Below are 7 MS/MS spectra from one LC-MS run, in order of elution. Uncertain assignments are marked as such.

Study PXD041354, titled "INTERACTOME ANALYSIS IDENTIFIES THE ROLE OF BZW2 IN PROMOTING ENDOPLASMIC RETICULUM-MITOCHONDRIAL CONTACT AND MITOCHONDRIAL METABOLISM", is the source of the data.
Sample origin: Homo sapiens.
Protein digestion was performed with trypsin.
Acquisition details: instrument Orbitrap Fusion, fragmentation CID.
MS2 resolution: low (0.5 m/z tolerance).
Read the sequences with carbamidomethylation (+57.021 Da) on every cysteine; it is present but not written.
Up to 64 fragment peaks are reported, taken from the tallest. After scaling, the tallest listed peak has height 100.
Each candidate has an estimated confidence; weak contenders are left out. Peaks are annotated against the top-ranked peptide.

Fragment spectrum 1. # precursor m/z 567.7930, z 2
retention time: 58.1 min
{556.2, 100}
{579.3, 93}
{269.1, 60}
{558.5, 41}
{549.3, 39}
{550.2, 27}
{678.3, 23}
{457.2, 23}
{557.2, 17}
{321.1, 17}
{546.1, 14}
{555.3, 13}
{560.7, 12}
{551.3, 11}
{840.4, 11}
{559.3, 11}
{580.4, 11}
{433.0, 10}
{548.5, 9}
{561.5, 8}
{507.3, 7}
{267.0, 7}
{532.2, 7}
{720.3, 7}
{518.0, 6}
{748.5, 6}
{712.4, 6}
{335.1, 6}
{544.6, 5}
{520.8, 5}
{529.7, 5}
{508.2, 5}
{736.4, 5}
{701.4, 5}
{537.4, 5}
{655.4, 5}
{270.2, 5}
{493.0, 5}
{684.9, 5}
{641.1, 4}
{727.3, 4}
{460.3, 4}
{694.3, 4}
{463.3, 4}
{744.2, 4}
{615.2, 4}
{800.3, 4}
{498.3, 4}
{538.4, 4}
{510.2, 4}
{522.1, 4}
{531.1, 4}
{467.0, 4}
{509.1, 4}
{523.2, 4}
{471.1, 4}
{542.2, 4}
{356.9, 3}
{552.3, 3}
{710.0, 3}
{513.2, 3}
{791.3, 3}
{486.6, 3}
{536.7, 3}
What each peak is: {"y(3)": 335.1, "b(4)": 457.2, "b(5)": 556.2, "b(5) isotope": 557.2, "precursor-H2O++": 558.5, "y(5)": 579.3, "y(5) isotope": 580.4, "y(6)": 678.3, "y(7)": 791.3, "b(7)": 800.3}
Matches:
  (+43.01)-GDQLVPFSTK | strong, 85%
  none of these | very weak, 15%

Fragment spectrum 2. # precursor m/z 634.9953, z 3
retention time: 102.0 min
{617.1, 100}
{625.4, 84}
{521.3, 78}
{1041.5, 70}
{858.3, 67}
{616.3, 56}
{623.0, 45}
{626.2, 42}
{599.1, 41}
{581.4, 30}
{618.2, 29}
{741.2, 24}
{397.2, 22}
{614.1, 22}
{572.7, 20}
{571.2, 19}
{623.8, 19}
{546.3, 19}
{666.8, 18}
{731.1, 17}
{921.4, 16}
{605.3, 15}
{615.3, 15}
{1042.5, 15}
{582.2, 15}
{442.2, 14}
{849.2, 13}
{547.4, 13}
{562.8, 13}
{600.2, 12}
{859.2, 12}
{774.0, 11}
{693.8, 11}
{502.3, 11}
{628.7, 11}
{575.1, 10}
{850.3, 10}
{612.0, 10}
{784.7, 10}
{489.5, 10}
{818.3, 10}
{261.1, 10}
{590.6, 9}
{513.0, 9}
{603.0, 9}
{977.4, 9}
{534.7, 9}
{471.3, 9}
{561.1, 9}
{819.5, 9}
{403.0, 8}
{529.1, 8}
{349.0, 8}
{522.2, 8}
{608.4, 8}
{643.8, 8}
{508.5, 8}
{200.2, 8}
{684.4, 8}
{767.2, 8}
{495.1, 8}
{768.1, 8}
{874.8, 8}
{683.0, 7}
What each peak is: {"y(3)": 442.2, "b(8)++": 489.5, "b(9)++": 546.3, "y(4)": 571.2, "b(10)-H2O++": 572.7, "b(5)-H2O": 599.1, "b(5)-H2O isotope": 600.2, "b(5)": 617.1, "b(5) isotope": 618.2, "y(11)++": 643.8, "b(12)++": 666.8, "y(5)": 684.4, "y(6)": 741.2}
Matches:
  ETCLITFLLAGIECPR(+10.01) | weak, 45%
  none of these | weak, 55%

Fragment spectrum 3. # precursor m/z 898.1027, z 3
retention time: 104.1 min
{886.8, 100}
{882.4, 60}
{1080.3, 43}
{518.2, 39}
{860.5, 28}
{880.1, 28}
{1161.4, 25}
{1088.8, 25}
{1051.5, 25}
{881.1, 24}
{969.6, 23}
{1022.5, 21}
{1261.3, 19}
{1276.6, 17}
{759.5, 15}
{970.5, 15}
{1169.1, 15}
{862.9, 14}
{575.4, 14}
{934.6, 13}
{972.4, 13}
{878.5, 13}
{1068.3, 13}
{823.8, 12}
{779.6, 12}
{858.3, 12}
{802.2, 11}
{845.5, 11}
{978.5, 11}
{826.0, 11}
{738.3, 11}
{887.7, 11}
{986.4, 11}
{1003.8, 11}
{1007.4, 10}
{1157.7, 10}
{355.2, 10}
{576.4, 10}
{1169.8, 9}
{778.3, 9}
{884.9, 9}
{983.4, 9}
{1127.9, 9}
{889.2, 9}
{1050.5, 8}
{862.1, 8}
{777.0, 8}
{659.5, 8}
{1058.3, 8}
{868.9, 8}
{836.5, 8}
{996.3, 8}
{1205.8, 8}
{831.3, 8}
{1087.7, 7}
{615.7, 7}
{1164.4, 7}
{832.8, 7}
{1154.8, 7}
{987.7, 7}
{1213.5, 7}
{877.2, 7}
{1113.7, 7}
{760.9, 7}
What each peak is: {"y(3)": 355.2, "y(4)": 518.2, "y(5)": 575.4, "y(10)++": 615.7, "y(6)": 738.3, "b(7)": 759.5, "y(15)-H2O++ or y(15)-NH3++": 886.8, "b(17)++": 934.6, "y(8)": 972.4, "a(10)": 1022.5, "b(10)": 1050.5, "b(21)++": 1169.8, "b(12)": 1276.6}
Matches:
  IGWSLTTSGM(+15.99)LLGEEEFSYGYSLK(+8.01) | strong, 90%

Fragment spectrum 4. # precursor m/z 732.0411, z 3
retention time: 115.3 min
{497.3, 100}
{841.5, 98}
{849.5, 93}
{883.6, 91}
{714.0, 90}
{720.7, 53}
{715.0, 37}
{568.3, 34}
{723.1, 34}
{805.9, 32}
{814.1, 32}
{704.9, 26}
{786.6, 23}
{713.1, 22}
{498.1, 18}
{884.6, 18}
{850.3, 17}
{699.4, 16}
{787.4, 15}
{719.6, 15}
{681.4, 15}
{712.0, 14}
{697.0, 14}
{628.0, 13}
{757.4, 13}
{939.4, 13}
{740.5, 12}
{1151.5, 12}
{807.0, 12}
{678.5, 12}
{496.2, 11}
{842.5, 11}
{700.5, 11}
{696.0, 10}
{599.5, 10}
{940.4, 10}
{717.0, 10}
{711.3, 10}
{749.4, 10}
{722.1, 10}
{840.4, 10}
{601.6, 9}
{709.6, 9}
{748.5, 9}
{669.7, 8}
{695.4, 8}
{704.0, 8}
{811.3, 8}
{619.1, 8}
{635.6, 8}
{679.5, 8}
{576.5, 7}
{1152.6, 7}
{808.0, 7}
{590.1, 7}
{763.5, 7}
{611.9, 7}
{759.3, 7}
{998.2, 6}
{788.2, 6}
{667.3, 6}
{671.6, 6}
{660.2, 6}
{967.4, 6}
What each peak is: {"y(5)": 497.3, "y(5) isotope": 498.1, "y(6)": 568.3, "b(10)++": 576.5, "b(11)++": 611.9, "y(7)": 681.4, "b(6)": 711.3, "b(14)-H2O++": 748.5, "b(14)++": 757.4, "b(15)++": 814.1, "b(16)++": 849.5, "b(8)": 939.4, "b(10)": 1151.5, "b(10) isotope": 1152.6}
Matches:
  YADTLFDILVAGSM(+15.99)LAPGGTR(+10.01) | strong, 90%

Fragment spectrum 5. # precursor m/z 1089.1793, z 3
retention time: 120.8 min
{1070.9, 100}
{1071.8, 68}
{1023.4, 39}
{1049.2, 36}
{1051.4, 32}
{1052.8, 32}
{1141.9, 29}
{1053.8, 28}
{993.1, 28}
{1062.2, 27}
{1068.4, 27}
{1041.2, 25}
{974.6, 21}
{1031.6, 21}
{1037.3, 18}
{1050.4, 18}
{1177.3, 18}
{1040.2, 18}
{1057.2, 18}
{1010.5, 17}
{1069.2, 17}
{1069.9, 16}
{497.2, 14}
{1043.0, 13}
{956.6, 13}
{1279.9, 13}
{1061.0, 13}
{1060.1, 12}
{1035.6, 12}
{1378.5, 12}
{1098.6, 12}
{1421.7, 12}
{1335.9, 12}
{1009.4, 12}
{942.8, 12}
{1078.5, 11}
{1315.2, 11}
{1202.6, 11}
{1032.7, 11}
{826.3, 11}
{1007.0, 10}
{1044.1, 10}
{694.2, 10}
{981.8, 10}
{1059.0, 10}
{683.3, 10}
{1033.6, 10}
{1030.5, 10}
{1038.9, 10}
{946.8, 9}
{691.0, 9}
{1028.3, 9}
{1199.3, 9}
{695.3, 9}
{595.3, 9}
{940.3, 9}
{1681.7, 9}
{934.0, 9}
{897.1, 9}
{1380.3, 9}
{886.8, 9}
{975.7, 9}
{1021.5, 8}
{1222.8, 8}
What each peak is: nothing assigned
Matches: unidentified

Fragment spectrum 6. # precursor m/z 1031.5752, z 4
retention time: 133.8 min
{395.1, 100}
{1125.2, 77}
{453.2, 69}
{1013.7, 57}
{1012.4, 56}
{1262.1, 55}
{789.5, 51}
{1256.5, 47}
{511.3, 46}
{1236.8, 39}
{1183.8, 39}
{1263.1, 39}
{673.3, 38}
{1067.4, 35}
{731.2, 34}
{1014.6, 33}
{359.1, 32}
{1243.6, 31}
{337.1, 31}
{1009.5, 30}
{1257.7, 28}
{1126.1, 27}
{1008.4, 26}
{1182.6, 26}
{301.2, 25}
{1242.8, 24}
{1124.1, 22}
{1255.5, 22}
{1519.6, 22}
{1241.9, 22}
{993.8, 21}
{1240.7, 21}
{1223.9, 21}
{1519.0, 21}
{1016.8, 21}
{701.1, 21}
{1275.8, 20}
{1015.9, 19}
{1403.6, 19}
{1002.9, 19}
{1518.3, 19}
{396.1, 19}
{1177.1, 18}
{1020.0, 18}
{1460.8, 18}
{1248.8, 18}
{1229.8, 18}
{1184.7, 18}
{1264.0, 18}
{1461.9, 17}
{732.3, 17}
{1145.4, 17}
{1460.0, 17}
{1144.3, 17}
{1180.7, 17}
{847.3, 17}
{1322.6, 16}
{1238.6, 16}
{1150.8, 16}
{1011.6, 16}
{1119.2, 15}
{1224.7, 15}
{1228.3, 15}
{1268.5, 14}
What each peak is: nothing assigned
Matches: not identified

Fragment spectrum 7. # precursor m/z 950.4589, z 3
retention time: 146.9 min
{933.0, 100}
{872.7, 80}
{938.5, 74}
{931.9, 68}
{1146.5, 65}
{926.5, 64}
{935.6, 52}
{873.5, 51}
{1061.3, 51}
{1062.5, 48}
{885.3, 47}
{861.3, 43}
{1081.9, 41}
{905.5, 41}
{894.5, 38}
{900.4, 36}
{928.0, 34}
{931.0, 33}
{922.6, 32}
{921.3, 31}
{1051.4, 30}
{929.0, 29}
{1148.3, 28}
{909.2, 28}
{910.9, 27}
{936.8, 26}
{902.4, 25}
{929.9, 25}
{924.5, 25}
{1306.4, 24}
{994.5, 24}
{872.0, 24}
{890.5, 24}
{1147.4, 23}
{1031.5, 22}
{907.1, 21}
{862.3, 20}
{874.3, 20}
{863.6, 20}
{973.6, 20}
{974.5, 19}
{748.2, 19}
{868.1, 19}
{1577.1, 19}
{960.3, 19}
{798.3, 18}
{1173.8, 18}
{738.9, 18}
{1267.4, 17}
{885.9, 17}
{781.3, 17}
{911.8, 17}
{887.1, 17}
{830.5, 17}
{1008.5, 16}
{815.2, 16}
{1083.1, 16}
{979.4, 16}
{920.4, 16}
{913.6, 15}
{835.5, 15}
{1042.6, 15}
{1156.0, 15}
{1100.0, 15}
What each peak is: {"y(7)": 748.2, "b(16)++": 781.3, "b(18)++": 894.5, "b(10)": 973.6, "b(20)++": 994.5, "b(11)-H2O or b(21)-H2O++": 1042.6, "b(21)++": 1051.4}
Matches:
  SGKGDSTLQVSSGLNENLTVNGGGWN(+0.98)EK | very weak, 35%
  SGKGDSTLQVSSGLNENLTVN(+0.98)GGGWNEK | very weak, 20%
  SGKGDSTLQVSSGLNENLTVNGGGWNEK isolated at M+1 | very weak, 10%
  none of these | very weak, 35%